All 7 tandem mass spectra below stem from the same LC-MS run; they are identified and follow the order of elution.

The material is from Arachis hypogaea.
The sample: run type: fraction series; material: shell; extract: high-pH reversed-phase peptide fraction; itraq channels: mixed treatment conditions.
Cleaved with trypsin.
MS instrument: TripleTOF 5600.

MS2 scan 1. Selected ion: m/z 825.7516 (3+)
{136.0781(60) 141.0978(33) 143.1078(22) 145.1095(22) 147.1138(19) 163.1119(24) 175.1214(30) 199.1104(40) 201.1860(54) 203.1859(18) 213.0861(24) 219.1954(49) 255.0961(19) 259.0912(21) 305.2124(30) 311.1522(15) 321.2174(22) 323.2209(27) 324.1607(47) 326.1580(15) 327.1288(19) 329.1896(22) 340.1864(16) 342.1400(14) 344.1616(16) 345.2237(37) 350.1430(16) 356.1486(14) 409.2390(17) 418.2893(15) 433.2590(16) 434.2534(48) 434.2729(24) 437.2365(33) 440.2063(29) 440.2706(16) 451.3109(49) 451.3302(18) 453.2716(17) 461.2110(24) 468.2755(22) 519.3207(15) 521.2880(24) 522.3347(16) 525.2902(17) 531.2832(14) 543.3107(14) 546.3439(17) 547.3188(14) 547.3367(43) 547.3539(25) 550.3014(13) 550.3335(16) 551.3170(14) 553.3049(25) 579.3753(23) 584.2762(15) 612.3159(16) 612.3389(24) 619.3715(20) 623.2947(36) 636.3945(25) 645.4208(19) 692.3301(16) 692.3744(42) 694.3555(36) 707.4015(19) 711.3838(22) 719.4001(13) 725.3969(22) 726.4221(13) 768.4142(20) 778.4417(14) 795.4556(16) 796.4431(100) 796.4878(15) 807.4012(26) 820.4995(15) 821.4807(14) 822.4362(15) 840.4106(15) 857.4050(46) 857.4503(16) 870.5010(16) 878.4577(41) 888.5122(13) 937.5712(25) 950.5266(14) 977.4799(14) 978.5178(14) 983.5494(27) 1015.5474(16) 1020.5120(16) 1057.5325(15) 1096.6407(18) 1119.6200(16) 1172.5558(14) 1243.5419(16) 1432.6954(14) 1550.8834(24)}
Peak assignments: 175.1214 (y1), 345.2237 (y3), 531.2832 (y5), 694.3555 (y6), 857.4050 (y7), 1057.5325 (y9), 1172.5558 (y10), 840.4106 (y15(2+)), 468.2755 (b1), 525.2902 (b2), 612.3389 (b3), 796.4431 (b5), 1119.6200 (b8), 707.4015 (b4-H2O), 778.4417 (b5-H2O), 340.1864 (int PEL), 437.2365 (int PPEL), 136.0781 (imm. Y), 305.2124 (cleaved tag)
Best match: [iTRAQ8plex]-YGSLAPPELADSLYYADVAR 99%
Formula: C106[13C]7H171N26[15N]O35 | Precursor mass error: -12.4 ppm | Bond coverage: 12 of 19

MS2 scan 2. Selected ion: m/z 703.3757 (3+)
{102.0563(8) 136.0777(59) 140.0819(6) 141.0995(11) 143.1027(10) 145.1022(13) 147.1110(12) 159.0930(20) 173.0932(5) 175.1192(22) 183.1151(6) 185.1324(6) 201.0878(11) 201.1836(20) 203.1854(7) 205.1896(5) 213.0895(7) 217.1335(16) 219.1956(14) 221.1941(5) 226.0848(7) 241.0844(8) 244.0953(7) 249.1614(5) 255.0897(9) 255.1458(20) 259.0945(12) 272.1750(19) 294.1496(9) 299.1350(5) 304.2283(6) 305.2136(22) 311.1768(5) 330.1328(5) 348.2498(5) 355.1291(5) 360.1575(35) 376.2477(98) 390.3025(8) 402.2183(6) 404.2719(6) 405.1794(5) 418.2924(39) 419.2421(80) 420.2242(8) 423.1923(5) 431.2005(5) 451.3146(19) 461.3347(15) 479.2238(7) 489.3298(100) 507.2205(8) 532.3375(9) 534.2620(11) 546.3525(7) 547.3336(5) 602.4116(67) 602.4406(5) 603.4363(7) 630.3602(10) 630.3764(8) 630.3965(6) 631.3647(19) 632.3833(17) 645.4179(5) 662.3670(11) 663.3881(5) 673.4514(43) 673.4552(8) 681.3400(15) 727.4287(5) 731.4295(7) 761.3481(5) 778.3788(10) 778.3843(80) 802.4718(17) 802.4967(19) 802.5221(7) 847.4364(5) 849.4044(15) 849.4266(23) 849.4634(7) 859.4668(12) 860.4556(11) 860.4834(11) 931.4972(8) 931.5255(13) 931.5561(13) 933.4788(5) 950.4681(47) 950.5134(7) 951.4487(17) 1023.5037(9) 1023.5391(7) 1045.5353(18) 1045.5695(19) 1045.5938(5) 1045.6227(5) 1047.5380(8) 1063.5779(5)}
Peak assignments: 175.1192 (y1), 272.1750 (y2), 419.2421 (y3), 534.2620 (y4), 681.3400 (y5), 778.3843 (y6), 849.4266 (y7), 950.4681 (y8), 1063.5779 (y9), 376.2477 (b1), 489.3298 (b2), 602.4116 (b3), 673.4552 (b4), 802.4967 (b5), 931.5255 (b6), 1045.5938 (b7), 255.1458 (y2-NH3), 402.2183 (y3-NH3), 761.3481 (y6-NH3), 1045.5353 (y9-H2O), 348.2498 (a1), 461.3347 (a2), 173.0932 (int TA), 201.0878 (int AE), 259.0945 (int EE), 360.1575 (int PFD), 507.2205 (int PFDF), 102.0563 (imm. E), 305.2136 (cleaved tag)
Best match: [iTRAQ8plex]-AIIAEENLTAPFDFPR 99%
Formula: C90[13C]7H150N23[15N]O28 | Precursor mass error: -9.7 ppm | Bond coverage: 15 of 15

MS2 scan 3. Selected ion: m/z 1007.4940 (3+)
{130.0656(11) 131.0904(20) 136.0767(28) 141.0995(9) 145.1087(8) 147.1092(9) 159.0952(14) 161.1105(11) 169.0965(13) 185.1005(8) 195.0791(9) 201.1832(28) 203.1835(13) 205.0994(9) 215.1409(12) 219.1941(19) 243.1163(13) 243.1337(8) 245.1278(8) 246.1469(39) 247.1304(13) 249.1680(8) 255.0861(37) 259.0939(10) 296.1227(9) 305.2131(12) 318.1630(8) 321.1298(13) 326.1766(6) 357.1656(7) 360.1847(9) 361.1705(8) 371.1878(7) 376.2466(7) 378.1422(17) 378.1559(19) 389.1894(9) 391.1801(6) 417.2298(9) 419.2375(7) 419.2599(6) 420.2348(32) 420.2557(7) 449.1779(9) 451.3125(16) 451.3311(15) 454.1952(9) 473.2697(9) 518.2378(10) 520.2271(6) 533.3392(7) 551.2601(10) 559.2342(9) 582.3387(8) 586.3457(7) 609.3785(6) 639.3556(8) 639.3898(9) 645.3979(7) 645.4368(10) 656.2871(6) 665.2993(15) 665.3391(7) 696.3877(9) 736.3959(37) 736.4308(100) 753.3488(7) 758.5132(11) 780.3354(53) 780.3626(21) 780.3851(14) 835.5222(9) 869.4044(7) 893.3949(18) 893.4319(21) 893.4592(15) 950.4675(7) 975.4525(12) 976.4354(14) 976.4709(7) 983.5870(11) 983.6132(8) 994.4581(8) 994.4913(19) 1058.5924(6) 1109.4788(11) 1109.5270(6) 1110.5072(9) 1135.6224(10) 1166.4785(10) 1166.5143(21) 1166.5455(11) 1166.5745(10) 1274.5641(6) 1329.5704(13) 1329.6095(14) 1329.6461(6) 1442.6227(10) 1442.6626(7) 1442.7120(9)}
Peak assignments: 451.3125 (y1), 639.3898 (y3), 736.4308 (y4), 1135.6224 (y7), 420.2348 (b1), 780.3626 (b4), 893.4319 (b5), 994.4913 (b6), 976.4709 (b6-H2O), 136.0767 (imm. Y), 305.2131 (cleaved tag)
Best match: [iTRAQ8plex]-DMNDITNGYLETTINWVPGMK[iTRAQ8plex] 90%
Formula: C119[13C]14H210N32[15N]2O41S2 | Precursor mass error: -21.3 ppm | Bond coverage: 8 of 20

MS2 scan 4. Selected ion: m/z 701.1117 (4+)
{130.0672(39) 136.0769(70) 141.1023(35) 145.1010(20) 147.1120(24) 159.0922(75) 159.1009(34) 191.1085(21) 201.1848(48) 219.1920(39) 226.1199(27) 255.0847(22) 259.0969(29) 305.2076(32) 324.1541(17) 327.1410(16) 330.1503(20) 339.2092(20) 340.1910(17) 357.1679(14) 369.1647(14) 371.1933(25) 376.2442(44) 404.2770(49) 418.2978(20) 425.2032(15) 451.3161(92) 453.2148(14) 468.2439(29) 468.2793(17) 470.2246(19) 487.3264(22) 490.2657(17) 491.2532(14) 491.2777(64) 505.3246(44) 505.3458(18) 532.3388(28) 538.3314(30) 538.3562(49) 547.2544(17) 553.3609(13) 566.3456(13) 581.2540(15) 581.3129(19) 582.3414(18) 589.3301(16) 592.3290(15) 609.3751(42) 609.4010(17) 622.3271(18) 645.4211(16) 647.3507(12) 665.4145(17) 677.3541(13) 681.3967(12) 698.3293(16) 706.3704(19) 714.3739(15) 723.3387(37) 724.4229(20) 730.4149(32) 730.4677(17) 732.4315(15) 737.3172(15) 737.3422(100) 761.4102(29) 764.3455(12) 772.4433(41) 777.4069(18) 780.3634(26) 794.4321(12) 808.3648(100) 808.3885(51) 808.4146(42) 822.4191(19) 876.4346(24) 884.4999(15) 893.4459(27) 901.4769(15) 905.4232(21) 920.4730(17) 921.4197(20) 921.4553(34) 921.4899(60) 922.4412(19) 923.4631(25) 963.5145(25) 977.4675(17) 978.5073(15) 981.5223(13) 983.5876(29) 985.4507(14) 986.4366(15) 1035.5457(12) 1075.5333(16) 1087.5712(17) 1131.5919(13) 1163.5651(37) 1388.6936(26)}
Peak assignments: 451.3161 (y1), 538.3562 (y2), 609.3751 (y3), 772.4433 (y4), 901.4769 (y5), 1087.5712 (y6), 376.2442 (b1), 491.2777 (b2), 622.3271 (b3), 737.3422 (b4), 808.3885 (b5), 921.4553 (b6), 1131.5919 (b8), 1388.6936 (b10), 371.1933 (int LQE), 468.2439 (int PLQE), 136.0769 (imm. Y), 159.0922 (imm. W)
Best match: [iTRAQ8plex]-ADMDALPLQELVNWEYASK[iTRAQ8plex] 99%
Formula: C112[13C]14H197N29[15N]2O38S | Precursor mass error: -13.9 ppm | Bond coverage: 14 of 18

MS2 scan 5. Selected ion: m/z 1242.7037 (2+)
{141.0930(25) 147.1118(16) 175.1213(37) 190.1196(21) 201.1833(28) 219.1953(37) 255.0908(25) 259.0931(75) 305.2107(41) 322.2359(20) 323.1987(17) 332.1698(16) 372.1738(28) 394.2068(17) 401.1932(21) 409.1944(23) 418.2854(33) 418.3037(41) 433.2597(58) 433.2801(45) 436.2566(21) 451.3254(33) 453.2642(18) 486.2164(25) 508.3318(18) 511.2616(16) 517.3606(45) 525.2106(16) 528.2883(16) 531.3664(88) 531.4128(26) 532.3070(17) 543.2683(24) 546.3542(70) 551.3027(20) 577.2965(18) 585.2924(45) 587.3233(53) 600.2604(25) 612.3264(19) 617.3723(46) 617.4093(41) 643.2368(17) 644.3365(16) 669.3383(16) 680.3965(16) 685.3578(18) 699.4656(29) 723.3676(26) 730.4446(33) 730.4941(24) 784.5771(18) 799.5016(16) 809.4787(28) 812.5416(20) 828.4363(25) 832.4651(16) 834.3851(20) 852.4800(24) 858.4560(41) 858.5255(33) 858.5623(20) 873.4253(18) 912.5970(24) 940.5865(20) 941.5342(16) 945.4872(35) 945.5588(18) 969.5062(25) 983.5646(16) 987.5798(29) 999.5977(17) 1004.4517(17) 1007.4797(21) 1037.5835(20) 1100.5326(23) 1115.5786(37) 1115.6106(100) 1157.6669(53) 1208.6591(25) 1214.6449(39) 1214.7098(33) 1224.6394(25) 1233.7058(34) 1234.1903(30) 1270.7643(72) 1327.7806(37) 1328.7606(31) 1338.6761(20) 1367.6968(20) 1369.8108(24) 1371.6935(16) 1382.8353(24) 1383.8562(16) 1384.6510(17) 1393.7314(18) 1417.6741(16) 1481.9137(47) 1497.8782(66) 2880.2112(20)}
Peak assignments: 175.1213 (y1), 1115.6106 (y13), 1327.7806 (y15), 1497.8782 (y17), 546.3542 (b2), 858.5255 (b5), 987.5798 (b6), 1157.6669 (b8), 1270.7643 (b9), 1369.8108 (b10), 1233.7058 (precursor-H2O(2+)), 1234.1903 (precursor-NH3(2+)), 305.2107 (cleaved tag)
Best match: [iTRAQ8plex]-QLALQEGLLVGISSGAAAAAAIR 90%
Formula: C102[13C]7H190N31[15N]O33 | Precursor mass error: -18.1 ppm | Bond coverage: 7 of 22

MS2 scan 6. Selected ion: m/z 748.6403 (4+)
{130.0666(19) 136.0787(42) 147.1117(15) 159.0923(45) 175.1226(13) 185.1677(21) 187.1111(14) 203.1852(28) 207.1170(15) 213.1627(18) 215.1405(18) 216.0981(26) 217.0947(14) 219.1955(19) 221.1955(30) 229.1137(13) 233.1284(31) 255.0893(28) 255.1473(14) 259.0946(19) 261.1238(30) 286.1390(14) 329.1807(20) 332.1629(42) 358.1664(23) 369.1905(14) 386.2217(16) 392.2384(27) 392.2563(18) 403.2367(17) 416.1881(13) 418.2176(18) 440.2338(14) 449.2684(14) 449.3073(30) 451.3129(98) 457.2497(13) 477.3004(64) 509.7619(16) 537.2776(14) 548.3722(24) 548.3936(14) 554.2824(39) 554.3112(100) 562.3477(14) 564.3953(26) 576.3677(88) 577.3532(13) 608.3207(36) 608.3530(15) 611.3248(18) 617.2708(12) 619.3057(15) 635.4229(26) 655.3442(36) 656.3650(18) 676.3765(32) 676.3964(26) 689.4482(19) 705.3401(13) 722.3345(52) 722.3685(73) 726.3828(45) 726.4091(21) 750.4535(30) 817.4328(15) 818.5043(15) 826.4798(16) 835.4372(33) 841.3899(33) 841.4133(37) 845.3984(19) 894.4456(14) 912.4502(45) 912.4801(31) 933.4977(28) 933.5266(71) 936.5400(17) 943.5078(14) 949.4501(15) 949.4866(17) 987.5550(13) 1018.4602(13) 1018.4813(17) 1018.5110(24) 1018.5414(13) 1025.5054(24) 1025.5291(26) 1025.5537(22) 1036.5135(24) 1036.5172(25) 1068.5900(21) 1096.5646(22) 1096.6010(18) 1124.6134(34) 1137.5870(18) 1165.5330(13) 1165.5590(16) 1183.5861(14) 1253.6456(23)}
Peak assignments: 386.2217 (y4), 457.2497 (y5), 554.3112 (y6), 655.3442 (y7), 726.3828 (y8), 841.4133 (y9), 912.4502 (y10), 1025.5291 (y11), 1124.6134 (y12), 392.2384 (b1), 608.3207 (b3), 722.3685 (b4), 835.4372 (b5), 949.4866 (b6), 1036.5172 (b7), 1183.5861 (b8), 255.1473 (y2-NH3), 369.1905 (y4-NH3), 440.2338 (y5-NH3), 537.2776 (y6-NH3), 894.4456 (y10-H2O), 554.2824 (y12-NH3(2+)), 705.3401 (b4-NH3), 817.4328 (b5-H2O), 1018.5110 (b7-H2O), 1165.5590 (b8-H2O), 329.1807 (int SQL)
Best match: [iTRAQ8plex]-STDNLNSFASQLVSVVLADATPAGGPR 99%
Formula: C122[13C]7H211N36[15N]O44 | Precursor mass error: -9.8 ppm | Bond coverage: 16 of 26

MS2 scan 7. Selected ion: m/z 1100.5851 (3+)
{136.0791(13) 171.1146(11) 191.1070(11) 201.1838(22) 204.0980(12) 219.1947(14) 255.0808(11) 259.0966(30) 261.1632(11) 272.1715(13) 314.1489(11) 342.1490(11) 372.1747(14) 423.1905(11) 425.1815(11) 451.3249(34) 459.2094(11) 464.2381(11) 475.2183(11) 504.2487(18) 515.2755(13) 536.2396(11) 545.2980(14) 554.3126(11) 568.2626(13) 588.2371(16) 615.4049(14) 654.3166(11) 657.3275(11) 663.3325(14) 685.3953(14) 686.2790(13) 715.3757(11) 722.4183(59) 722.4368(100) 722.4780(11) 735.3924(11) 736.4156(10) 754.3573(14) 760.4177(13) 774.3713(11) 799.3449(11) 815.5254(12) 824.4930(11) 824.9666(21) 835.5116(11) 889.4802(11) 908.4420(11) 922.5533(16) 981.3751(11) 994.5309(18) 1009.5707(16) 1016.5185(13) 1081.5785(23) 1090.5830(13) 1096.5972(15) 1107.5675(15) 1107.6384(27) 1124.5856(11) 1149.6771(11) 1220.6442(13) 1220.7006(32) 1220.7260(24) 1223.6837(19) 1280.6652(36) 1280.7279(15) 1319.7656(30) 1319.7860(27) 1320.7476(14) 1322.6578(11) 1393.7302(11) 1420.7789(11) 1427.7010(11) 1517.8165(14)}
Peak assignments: 451.3249 (y1), 722.4368 (y4), 835.5116 (y5), 922.5533 (y6), 1009.5707 (y7), 1223.6837 (y9), 994.5309 (b7), 1107.6384 (b8), 1220.7006 (b9), 1319.7656 (b10), 261.1632 (y2-NH3(2+)), 1107.5675 (y8-NH3), 889.4802 (b6-H2O), 1517.8165 (b12-H2O), 372.1747 (int EIE), 459.2094 (int SEIE)
Best match: [iTRAQ8plex]-TLESTASLIVSEIEEIGVDSSIPSSK[iTRAQ8plex] 90%
Formula: C129[13C]14H243N33[15N]2O52 | Precursor mass error: -15.8 ppm | Bond coverage: 10 of 25